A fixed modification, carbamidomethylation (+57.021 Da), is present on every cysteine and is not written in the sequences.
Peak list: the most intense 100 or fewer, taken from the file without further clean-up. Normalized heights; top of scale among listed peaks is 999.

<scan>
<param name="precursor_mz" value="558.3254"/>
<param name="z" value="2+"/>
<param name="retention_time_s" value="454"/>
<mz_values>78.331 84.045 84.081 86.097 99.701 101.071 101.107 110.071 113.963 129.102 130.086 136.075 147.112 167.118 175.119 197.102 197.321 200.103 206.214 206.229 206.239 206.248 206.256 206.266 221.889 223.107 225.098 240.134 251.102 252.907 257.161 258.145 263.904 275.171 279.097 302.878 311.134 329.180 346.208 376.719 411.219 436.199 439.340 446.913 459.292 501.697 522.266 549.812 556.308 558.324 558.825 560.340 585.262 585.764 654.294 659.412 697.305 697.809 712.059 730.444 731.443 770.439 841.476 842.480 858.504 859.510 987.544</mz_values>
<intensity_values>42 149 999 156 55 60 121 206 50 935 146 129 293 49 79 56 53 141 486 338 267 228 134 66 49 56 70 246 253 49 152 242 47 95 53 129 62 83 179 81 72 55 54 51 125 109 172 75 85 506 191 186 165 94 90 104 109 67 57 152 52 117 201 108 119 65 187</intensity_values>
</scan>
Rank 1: KEQAVTLAQK (prob. 0.99)
Modifications: none
Formula: C48H86N14O16
Monoisotopic mass: 1114.6346 Da
Error: +1.5 ppm
Explained intensity: 59%
Bond coverage: 9 of 9
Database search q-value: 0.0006
From protein: Succinate--CoA ligase [ADP-forming] subunit beta, mitochondrial (Sucla2, Q9Z2I9)
Position in protein: 216-225
Observed mass: 1114.636 Da
Stretches of unproven order: none
Fragment matches: 147.112 = y1; 275.171 = y2; 346.208 = y3; 459.292 = y4; 560.340 = y5; 659.412 = y6; 730.444 = y7; 858.504 = y8; 987.544 = y9; 258.145 = b2; 556.308 = b5; 329.180 = b6^2; 770.439 = b7; 841.476 = b8; 129.102 = y1-H2O; 130.086 = y1-NH3; 257.161 = y2-H2O; 240.134 = b2-H2O; 376.719 = b7-H2O^2; 101.107 = a1; 549.812 = p-NH3^2; 558.324 = p^2; 84.045 = E-H2O immonium; 84.081 = K-NH3 immonium; 86.097 = L/I immonium; 101.071 = Q immonium; 558.825 = p^2 13C; 731.443 = y7 13C; 842.480 = b8 13C; 859.510 = y8 13C

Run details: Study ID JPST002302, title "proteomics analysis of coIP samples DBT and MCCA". The biological material was derived from Mus musculus. Sample details: treatment: IgG control pull-down. Proteins were digested with trypsin. MS instrument: Q Exactive | fragmentation: HCD.